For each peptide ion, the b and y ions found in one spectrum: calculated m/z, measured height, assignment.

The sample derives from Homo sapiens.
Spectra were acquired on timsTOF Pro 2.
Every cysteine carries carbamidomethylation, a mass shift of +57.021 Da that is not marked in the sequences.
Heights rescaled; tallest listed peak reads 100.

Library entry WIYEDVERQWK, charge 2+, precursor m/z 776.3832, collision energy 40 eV
BEGIN PEAKS
300.1707 (33) = b2
463.2340 (100) = b3
592.2766 (9) = b4
617.3518 (53) = y4
707.3035 (31) = b5
746.3944 (38) = y5
845.4628 (8) = y6
960.4897 (35) = y7
1089.5323 (43) = y8
1091.5156 (27) = b8
1219.5742 (22) = b9
1252.5957 (43) = y9
1365.6797 (7) = y10
END PEAKS

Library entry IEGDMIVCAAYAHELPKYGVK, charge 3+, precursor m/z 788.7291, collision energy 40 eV
BEGIN PEAKS
243.1339 (22) = b2
300.1554 (31) = b3
415.1823 (29) = b4
466.2660 (100) = y4
546.2228 (52) = b5
571.3218 (25) = y10^2
652.8535 (44) = y11^2
659.3069 (24) = b6
691.4138 (17) = y6
723.8906 (33) = y13^2
758.3753 (41) = b7
803.9059 (47) = y14^2
804.4978 (47) = y7
853.4402 (65) = y15^2
909.9822 (39) = y16^2
918.4059 (35) = b8
933.5404 (19) = y8
975.5024 (67) = y17^2
1033.0159 (43) = y18^2
1061.5266 (42) = y19^2
1070.5994 (11) = y9
1126.0480 (54) = y20^2
1141.6365 (5) = y10
1431.6395 (12) = b13
1446.7739 (25) = y13
1606.8047 (29) = y14
END PEAKS

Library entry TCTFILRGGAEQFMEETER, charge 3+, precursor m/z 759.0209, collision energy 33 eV
BEGIN PEAKS
262.0856 (57) = b2
304.1616 (22) = y2
363.1333 (41) = b3
397.6711 (31) = y6^2
446.7391 (50) = b7^2
471.2053 (48) = y7^2
503.7606 (40) = b9^2
510.2017 (48) = b4
534.2518 (50) = y4
539.2791 (46) = b10^2
603.8004 (43) = b11^2
623.2858 (32) = b5
663.2944 (21) = y5
663.7852 (50) = y11^2
667.8297 (68) = b12^2
736.3698 (34) = b6
741.3639 (39) = b13^2
770.3464 (38) = y13^2
794.3349 (61) = y6
806.8842 (100) = b14^2
826.8885 (52) = y14^2
883.4305 (33) = y15^2
892.4709 (40) = b7
941.4033 (54) = y7
949.4924 (10) = b8
956.9647 (24) = y16^2
1006.5139 (18) = b9
1007.4886 (48) = y17^2
1198.5045 (17) = y9
1206.5936 (15) = b11
1334.6521 (16) = b12
1481.7206 (16) = b13
END PEAKS